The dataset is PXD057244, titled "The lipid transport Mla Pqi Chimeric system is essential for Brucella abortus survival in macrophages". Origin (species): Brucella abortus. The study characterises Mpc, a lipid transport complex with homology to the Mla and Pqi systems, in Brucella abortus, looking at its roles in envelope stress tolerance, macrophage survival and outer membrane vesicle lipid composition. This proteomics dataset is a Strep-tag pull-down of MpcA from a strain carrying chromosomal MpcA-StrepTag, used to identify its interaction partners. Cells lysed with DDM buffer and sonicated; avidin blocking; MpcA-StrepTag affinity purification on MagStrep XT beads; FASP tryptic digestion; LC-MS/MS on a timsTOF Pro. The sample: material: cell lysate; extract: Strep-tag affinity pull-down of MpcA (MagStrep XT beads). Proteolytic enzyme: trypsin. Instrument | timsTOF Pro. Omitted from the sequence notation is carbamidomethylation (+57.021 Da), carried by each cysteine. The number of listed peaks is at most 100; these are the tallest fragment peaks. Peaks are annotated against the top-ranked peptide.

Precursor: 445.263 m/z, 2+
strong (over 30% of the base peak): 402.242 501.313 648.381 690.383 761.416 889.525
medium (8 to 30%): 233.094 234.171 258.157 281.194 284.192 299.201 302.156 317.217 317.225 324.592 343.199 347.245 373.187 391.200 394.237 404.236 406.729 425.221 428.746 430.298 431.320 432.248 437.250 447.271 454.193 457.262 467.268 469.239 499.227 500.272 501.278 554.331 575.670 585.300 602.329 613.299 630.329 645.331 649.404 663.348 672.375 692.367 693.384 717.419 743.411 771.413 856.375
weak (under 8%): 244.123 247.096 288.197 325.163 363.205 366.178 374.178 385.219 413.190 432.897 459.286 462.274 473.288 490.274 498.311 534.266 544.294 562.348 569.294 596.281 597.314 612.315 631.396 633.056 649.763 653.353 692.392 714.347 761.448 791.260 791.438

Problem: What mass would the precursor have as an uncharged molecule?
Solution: Neutral mass = 2 × (m/z − 1.00728) = 888.511 Da.

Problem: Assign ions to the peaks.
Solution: 317.217 -> y3 | 430.298 -> y4 | 690.383 -> y6 | 761.416 -> y7 | 630.329 -> b6 | 743.411 -> b7 | 672.375 -> y6-H2O | 612.315 -> b6-H2O | 613.299 -> b6-NH3 | 363.205 -> b7-H2O 2+ | 602.329 -> a6

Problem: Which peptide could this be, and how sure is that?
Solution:
1. KAEMLGIK | very strong, 99%

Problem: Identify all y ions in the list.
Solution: y3, y4, y6 and y7.

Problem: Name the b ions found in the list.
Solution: b6 and b7.

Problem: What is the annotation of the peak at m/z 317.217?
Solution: The ion y3 accounts for m/z 317.217: the last 3 residues (GIK), charge 1+.

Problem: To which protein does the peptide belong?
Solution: Argininosuccinate synthase (argG, Q57FU2), residues 54 to 61.